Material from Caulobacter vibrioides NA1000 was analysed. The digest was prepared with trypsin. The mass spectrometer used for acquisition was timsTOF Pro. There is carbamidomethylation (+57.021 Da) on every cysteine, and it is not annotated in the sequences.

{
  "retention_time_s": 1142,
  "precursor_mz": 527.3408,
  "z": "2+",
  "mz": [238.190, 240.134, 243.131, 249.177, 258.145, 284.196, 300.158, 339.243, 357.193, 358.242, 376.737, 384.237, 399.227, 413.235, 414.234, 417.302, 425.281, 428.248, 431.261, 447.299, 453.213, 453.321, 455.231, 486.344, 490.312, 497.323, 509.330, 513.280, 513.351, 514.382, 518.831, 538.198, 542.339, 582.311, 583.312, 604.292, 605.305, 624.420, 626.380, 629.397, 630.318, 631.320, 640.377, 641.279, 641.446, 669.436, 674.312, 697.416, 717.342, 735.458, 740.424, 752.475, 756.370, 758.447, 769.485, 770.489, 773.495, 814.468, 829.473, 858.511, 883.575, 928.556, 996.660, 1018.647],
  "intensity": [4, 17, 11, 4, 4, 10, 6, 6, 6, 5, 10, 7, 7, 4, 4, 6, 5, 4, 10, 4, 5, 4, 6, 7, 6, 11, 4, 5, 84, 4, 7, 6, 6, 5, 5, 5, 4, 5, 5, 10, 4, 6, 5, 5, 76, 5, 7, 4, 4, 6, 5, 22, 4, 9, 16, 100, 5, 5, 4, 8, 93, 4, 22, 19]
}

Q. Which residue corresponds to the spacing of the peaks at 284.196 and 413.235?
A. The separation is 129.039, consistent with glutamate (E) at residue mass 129.043.

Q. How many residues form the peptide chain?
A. The peptide has 9 residues.

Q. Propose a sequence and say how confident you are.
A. GLIEKPLKR
Reliability: near certain, 99%

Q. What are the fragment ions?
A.
ion	m/z
EK-H2O internal	240.134
EK internal	258.145
b3	284.196
y6-H2O(2+)	376.737
b4	413.235
y8-NH3(2+)	490.312
y4	513.351
prec-NH3(2+)	518.831
y5-NH3	624.420
y5	641.446
y6-H2O	752.475
y6	770.489
y7	883.575
y8	996.660

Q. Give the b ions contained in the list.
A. b3 and b4.

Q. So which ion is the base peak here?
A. m/z 770.489 corresponds to y6, i.e. the last 6 residues (EKPLKR), charge 1+.

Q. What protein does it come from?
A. ExoD-family ABC transport membrane permease (CCNA_03712, A0A0H3CFQ8), residues 82 to 90.